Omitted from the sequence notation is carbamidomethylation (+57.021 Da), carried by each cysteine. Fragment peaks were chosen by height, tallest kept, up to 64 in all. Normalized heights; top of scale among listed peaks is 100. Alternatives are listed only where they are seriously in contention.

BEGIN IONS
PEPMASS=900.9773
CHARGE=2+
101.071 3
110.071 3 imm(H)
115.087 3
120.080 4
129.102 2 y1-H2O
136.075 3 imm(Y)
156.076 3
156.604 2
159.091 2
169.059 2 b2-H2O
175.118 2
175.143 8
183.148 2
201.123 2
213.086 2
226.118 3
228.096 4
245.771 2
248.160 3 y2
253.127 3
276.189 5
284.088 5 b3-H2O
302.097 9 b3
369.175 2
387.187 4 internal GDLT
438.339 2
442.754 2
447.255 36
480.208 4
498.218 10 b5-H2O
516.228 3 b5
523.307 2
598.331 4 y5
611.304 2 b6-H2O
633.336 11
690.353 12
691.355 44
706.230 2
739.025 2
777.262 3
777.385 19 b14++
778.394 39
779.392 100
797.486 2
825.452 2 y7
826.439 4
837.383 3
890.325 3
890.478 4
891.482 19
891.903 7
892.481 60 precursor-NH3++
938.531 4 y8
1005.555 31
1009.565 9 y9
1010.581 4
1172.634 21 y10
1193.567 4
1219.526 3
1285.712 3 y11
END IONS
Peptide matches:
  EGDLTLYAINLHNVTK, probability 0.99
Modified residues: none
Formula: C80H129N21O26
Cleavages seen: 8 of 15
Source protein: Heparanase (HPSE, Q9Y251)
Protein positions: 447-462
Taxon: Homo sapiens
Residues the ladder does not order: E1-D3, L4-T5, N10-L11, H12-V14, T15-K16

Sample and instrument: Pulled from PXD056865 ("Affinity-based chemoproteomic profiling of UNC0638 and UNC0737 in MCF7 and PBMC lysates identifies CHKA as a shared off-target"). The material is from Homo sapiens. Conditions of this sample: strain: peripheral blood mononuclear cells; material: whole cell lysate; extract: affinity pull-down on immobilised UNC0965 (biotinylated UNC0638). Digestion: trypsin. MS used: Q Exactive. The peak lists were processed by MaxQuant, which moves fragments of known charge to their 1+ m/z.